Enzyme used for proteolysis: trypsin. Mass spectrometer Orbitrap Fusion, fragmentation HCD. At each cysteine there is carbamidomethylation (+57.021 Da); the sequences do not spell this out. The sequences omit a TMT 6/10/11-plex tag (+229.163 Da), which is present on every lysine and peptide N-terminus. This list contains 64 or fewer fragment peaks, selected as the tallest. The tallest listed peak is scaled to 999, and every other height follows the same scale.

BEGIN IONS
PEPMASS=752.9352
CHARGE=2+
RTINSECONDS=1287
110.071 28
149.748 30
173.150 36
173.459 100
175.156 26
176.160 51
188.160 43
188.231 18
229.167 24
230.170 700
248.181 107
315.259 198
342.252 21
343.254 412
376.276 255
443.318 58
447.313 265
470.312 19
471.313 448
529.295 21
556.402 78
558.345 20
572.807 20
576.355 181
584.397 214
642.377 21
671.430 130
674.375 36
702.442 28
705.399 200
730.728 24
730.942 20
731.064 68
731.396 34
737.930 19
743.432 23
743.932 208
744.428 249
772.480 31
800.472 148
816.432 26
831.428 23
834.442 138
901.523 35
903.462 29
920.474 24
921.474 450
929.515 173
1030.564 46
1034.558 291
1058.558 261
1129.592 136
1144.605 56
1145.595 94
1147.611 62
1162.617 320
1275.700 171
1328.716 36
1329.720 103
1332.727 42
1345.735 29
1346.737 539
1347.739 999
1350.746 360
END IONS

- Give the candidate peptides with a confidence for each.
  LQLSEEEAK (very strong, 99%)

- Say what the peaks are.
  {"376.276": "y1", "447.313": "y2", "576.355": "y3", "705.399": "y4", "834.442": "y5", "921.474": "y6", "1034.558": "y7", "1162.617": "y8", "343.254": "b1", "471.313": "b2", "584.397": "b3", "671.430": "b4", "800.472": "b5", "929.515": "b6", "1058.558": "b7", "1129.592": "b8", "558.345": "y3-H2O", "816.432": "y5-H2O", "903.462": "y6-H2O", "1144.605": "y8-H2O", "1145.595": "y8-NH3", "572.807": "y8-H2O++", "315.259": "a1", "443.318": "a2", "556.402": "a3", "772.480": "a5", "901.523": "a6", "1030.564": "a7", "743.932": "parent-H2O++", "744.428": "parent-NH3++", "230.170": "intact tag"}

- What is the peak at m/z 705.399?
  The m/z 705.399 peak is y4, meaning the last 4 residues (EEAK), charge 1+.